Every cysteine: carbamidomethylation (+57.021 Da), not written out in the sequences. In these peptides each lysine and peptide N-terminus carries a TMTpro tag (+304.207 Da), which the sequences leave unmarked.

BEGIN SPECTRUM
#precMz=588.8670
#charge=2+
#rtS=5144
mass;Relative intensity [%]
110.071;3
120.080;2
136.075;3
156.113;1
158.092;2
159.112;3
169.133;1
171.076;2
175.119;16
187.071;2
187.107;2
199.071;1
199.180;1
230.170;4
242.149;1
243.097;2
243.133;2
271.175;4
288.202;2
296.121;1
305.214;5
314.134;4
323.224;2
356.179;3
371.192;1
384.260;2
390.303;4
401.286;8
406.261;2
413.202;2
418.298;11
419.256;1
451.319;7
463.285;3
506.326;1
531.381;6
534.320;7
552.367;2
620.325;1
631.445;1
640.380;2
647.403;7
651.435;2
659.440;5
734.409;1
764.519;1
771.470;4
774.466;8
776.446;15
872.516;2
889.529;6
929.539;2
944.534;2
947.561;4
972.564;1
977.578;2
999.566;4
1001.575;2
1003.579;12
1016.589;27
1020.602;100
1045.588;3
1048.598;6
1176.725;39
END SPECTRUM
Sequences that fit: {"TGALELLR": "99%"}
Modifications: only the fixed ones
Chemical formula: C46[13C]7H94N12[15N]2O15
Theoretical neutral mass: 1175.7199 Da
Explained intensity: 32%
Source protein: Gelsolin (GSN, Q3SX14)
Protein's organism: Bos taurus
Observed mass: 1175.719 Da
Assignments: 175.119 is y1, 288.202 is y2, 401.286 is y3, 771.470 is y7, 406.261 is b1, 463.285 is b2, 534.320 is b3, 647.403 is b4, 776.446 is b5, 889.529 is b6, 158.092 is y1-NH3, 271.175 is y2-NH3, 384.260 is y3-NH3, 506.326 is a3, 1176.725 is parent, 242.149 is GAL internal, 371.192 is GALE internal, 305.214 is intact tag

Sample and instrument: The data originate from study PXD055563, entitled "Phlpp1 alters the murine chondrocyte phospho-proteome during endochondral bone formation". Derived from Mus musculus. The sample: material: chondrocytes; extract: total protein (unenriched); fraction: 09. The proteins underwent trypsin digestion. Spectrometer: Orbitrap Fusion Lumos.